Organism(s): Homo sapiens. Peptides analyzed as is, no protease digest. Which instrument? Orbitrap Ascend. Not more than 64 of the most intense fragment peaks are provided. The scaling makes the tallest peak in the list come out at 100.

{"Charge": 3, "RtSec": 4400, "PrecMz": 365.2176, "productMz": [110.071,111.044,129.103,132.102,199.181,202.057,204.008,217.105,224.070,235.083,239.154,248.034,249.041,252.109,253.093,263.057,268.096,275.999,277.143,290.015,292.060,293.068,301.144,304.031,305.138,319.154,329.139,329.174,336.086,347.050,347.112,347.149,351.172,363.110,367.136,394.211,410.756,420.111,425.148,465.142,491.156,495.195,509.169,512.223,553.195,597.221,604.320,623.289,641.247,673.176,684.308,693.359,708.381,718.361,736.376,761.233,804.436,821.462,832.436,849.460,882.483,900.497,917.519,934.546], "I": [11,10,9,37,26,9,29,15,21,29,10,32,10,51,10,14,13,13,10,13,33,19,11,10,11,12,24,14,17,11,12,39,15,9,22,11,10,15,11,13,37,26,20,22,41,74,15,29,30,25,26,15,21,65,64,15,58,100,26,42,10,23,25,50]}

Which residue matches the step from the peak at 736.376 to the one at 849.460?
The spacing comes out at 113.084. That corresponds to leucine or isoleucine (L/I), residue mass 113.084.

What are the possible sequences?
NHDQKLLLI
Assignment confidence: confident

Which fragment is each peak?
110.071 -> Imm-H | 132.102 -> y1 | 235.083 -> b2-NH3 | 252.109 -> b2 | 367.136 -> b3 | 495.195 -> b4 | 623.289 -> b5 | 708.381 -> a6 | 718.361 -> b6-H2O | 736.376 -> b6 | 821.462 -> a7 | 832.436 -> b7-NH3 | 849.460 -> b7

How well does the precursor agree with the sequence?
Against the calculated m/z of 365.2170, the error is +1.7 ppm.